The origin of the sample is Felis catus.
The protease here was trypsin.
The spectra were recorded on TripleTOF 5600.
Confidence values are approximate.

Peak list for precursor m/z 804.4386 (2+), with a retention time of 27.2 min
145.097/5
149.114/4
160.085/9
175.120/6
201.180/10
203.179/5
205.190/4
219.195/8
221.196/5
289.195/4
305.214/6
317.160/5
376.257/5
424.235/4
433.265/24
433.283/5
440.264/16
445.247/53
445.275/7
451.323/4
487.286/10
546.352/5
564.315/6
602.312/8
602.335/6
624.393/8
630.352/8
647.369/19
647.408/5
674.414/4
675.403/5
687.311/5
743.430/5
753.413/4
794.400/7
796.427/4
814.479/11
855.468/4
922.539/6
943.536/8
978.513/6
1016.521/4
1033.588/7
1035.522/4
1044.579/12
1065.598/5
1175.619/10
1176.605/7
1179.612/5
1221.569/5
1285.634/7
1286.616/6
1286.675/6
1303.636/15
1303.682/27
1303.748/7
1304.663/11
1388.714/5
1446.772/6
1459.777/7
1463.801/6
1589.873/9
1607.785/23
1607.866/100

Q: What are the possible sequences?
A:
#1 [iTRAQ8plex]-QMTEALGPSTIR - 99%

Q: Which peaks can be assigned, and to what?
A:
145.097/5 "?"
149.114/4 "?"
160.085/9 "?"
175.120/6 "y_1"
201.180/10 "?"
203.179/5 "?"
205.190/4 "?"
219.195/8 "?"
221.196/5 "?"
289.195/4 "?"
305.214/6 "intact tag"
317.160/5 "?"
376.257/5 "?"
424.235/4 "?"
433.265/24 "b_1"
433.283/5 "?"
440.264/16 "?"
445.247/53 "?"
445.275/7 "?"
451.323/4 "?"
487.286/10 "?"
546.352/5 "?"
564.315/6 "b_2"
602.312/8 "?"
602.335/6 "?"
624.393/8 "?"
630.352/8 "y_6"
647.369/19 "?"
647.408/5 "?"
674.414/4 "?"
675.403/5 "?"
687.311/5 "?"
743.430/5 "y_7"
753.413/4 "?"
794.400/7 "b_4"
796.427/4 "?"
814.479/11 "y_8"
855.468/4 "?"
922.539/6 "?"
943.536/8 "y_9"
978.513/6 "b_6"
1016.521/4 "?"
1033.588/7 "?"
1035.522/4 "?"
1044.579/12 "y_10"
1065.598/5 "?"
1175.619/10 "y_11"
1176.605/7 "?"
1179.612/5 "?"
1221.569/5 "?"
1285.634/7 "?"
1286.616/6 "?"
1286.675/6 "?"
1303.636/15 "b_10-NH3"
1303.682/27 "?"
1303.748/7 "?"
1304.663/11 "?"
1388.714/5 "?"
1446.772/6 "?"
1459.777/7 "?"
1463.801/6 "?"
1589.873/9 "?"
1607.785/23 "?"
1607.866/100 "parent"

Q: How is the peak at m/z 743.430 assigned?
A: Ion: y_7. m/z: 743.430. Corresponds to the last 7 residues (LGPSTIR), charge 1+.

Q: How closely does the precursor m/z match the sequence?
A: Taking 804.4400 as the calculated m/z, the error equals -1.8 ppm.

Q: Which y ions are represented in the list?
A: y1, y6, y7, y8, y9, y10 and y11.